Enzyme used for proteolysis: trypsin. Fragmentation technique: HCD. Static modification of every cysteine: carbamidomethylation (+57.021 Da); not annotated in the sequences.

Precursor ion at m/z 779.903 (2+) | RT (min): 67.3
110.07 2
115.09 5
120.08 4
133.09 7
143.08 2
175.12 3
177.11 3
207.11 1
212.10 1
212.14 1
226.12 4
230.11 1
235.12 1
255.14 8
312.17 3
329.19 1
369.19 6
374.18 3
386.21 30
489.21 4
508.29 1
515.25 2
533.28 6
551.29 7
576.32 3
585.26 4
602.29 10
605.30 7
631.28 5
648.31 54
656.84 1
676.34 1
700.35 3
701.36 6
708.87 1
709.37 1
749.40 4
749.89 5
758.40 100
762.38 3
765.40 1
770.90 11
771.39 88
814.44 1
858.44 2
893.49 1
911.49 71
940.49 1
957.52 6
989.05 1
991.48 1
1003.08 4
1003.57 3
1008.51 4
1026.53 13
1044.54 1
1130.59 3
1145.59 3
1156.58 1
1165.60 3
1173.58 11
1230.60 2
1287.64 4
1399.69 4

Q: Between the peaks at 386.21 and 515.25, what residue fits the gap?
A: A residue mass of 129.04, that of glutamate (E), matches the observed gap of 129.04.

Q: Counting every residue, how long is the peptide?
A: The peptide is 14 residues long.

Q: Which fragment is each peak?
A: 175.12 -> y1 +R; 329.19 -> y3 +GP; 386.21 -> y4 +G; 515.25 -> y5 +E; 602.29 -> y6 +S; 701.36 -> y7 +V; 814.44 -> y8 +L; 911.49 -> y9 +P; 1026.53 -> y10 +D; 708.87 -> y13(2+) +SFR; 143.08 -> b1 +[+43.0058]-V; 230.11 -> b2 +S; 533.28 -> b4 +FR; 648.31 -> b5 +D; 858.44 -> b7 +PL; 957.52 -> b8 +V; 1044.54 -> b9 +S; 1173.58 -> b10 +E; 1230.60 -> b11 +G; 1287.64 -> b12 +G; 255.14 -> y2-NH3; 312.17 -> y3-NH3; 369.19 -> y4-NH3; 585.26 -> y6-NH3; 893.49 -> y9-H2O; 1008.51 -> y10-H2O; 1165.60 -> y11-NH3; 656.84 -> y12-NH3(2+); 1399.69 -> y13-NH3; 700.35 -> y13-NH3(2+); 212.10 -> b2-H2O; 631.28 -> b5-NH3; 940.49 -> b8-NH3; 1156.58 -> b10-NH3; 115.09 -> a1; 1145.59 -> a10; 770.90 -> prec-H2O(2+); 771.39 -> prec-NH3(2+); 120.08 -> imm(F); 709.37 -> y13(2+)+i

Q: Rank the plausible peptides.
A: [+43.0058]-VSFRDPLVSEGGPR, probability 99%

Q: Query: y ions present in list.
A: y1, y3, y4, y5, y6, y7, y8, y9, y10 and y13.

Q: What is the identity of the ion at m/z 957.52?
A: Ion b8 is the peak at m/z 957.52: the first 8 residues (VSFRDPLV), charge 1+.

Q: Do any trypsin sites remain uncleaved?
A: Yes: after R4 (1 in all).

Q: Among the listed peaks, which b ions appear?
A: b1, b2, b4, b5, b7, b8, b9, b10, b11 and b12.